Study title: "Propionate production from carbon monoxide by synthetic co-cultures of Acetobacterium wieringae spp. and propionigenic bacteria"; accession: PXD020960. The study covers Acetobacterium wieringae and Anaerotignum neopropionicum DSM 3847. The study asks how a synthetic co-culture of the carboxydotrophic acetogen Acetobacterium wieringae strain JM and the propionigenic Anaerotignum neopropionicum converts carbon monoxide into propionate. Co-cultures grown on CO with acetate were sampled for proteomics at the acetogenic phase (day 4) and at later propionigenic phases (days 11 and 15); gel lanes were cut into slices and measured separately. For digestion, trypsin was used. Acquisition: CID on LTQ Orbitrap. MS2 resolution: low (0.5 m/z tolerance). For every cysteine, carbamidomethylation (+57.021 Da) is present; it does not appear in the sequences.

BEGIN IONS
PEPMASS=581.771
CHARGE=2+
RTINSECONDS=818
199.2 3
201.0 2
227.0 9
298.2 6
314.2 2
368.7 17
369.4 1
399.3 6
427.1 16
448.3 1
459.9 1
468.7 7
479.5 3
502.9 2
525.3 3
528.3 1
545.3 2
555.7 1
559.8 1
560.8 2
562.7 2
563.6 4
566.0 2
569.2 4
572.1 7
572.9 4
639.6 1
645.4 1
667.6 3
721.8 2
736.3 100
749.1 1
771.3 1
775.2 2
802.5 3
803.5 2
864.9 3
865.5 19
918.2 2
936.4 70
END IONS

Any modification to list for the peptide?
No, there is none to report.

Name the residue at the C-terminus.
Arginine, written R.

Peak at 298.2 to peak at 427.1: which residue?
The separation is 128.9, consistent with glutamate (E) at residue mass 129.0.

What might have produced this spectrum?
IIAEPCSCGR [confident, 99%]

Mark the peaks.
199.2 (a2), 227.0 (b2), 298.2 (b3), 368.7 (y6++), 399.3 (a4), 427.1 (b4), 468.7 (y8++), 525.3 (y9++), 736.3 (y6), 865.5 (y7), 936.4 (y8)

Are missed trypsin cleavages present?
Zero.